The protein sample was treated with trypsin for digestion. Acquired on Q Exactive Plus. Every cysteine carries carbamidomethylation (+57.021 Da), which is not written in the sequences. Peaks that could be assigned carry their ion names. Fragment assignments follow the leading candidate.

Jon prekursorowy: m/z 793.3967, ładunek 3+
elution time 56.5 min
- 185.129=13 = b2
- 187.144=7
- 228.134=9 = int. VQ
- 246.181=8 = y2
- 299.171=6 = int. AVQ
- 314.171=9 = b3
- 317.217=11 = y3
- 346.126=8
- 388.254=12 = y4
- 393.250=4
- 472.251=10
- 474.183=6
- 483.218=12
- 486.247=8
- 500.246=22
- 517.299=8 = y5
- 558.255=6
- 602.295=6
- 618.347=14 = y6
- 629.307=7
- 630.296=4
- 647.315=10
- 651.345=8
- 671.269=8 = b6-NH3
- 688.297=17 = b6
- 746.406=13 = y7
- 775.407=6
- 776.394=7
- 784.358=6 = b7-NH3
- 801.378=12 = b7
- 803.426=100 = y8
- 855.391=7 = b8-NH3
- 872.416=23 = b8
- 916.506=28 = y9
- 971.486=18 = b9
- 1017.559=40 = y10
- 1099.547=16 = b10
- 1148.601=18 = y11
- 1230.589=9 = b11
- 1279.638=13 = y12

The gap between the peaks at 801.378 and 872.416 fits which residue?
A difference of 71.038 is observed; it matches alanine (A), residue mass 71.037.

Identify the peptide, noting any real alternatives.
LAEMNEIAVQMMTLGQTEAAVK
Estimated probability: 0.99